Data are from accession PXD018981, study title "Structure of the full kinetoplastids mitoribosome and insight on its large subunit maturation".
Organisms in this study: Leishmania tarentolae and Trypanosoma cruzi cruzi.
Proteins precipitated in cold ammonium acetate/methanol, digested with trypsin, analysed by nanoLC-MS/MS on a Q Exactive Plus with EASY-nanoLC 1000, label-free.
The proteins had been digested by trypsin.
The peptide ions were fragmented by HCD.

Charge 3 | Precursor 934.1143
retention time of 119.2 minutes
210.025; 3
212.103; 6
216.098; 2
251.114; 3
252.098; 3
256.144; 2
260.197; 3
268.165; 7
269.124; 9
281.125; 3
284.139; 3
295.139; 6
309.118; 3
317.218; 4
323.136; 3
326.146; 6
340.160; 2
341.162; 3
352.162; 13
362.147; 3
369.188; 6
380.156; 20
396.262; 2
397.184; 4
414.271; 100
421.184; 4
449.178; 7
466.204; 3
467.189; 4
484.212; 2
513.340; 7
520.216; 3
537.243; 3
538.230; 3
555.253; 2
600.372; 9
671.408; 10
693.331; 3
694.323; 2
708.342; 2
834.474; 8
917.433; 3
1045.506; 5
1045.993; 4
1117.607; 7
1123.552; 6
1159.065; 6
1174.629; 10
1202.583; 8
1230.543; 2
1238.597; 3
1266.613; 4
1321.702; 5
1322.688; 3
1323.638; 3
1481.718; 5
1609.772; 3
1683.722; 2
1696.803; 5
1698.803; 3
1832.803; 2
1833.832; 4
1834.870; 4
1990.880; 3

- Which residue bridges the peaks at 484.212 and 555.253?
  With a residue mass of 71.037, alanine (A) matches the gap of 71.041.

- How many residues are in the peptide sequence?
  28 amino acid residues.

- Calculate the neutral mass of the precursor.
  Using (m/z − 1.00728) × 3, the mass is 2799.321 Da.

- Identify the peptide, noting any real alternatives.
  GPNGASAGVGAQHSQC(+57.02)FGPWYASVPGLK
Certainty: 99%

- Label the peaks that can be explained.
  414.271 is y4; 380.156 is b5-NH3; 1174.629 is y11; 671.408 is y7; 600.372 is y6; 269.124 is b3; 1202.583 is y23²⁺; 834.474 is y8; 1117.607 is y10; 268.165 is int(PGL); 513.340 is y5; 1123.552 is y21²⁺; 326.146 is b4; 1159.065 is y22²⁺; 212.103 is int(PN); 369.188 is a5; 1045.506 is y19²⁺; 1321.702 is y12; 1481.718 is y13; 1696.803 is y15; 397.184 is b5; 467.189 is b6-NH3; 1266.613 is y25²⁺; 317.218 is y3; 251.114 is b3-H2O; 1609.772 is y14; 252.098 is b3-NH3; 537.243 is b7-H2O; 284.139 is int(PW); 260.197 is y2; 466.204 is b6-H2O; 693.331 is b9-H2O; 1323.638 is y26²⁺; 917.433 is y16²⁺; 341.162 is int(GPW); 538.230 is b7-NH3; 309.118 is b4-NH3; 256.144 is int(PW-CO); 396.262 is y4-H2O; 340.160 is int(PNGA); 555.253 is b7; 484.212 is b6; 694.323 is b9-NH3; 216.098 is int(SQ); 1683.722 is b18

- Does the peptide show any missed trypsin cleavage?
  No missed cleavages.

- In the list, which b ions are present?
  b3, b4, b5, b6, b7 and b18.

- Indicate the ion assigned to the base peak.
  m/z 414.271 is labelled y4, which refers to the last 4 residues (PGLK), charge 1+.